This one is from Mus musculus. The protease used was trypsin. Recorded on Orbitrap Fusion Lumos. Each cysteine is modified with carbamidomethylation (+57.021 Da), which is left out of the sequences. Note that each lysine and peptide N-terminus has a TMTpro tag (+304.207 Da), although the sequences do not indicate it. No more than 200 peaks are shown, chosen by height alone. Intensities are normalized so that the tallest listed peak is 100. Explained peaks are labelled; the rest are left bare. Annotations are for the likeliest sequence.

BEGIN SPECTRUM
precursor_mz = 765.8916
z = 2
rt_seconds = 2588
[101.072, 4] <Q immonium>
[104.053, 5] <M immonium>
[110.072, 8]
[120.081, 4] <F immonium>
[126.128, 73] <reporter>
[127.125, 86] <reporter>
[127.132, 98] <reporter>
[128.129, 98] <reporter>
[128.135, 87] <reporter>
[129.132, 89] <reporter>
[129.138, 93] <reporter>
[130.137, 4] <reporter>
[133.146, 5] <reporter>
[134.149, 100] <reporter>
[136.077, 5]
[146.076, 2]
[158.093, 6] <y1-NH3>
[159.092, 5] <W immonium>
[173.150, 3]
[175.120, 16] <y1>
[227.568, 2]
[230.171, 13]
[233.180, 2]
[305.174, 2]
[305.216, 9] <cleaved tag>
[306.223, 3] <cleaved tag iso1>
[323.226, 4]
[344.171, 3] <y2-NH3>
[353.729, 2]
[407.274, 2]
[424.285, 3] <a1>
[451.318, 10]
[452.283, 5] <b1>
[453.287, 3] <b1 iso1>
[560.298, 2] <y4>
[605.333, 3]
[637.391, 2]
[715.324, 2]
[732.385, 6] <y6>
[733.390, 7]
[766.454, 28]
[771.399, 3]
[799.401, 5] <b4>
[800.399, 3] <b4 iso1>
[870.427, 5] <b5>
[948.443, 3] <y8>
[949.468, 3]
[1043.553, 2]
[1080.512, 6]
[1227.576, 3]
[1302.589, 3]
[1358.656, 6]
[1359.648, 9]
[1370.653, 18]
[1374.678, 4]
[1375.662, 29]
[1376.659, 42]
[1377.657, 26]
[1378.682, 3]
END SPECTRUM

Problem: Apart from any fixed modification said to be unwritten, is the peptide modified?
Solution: No reportable modification.

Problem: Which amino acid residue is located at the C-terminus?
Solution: Arginine, R.

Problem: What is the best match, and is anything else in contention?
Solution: FMSEATAQWR
Conf.: 99%

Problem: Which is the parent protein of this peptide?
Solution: Nesprin-1 (Syne1, Q6ZWR6), residues 586 to 595.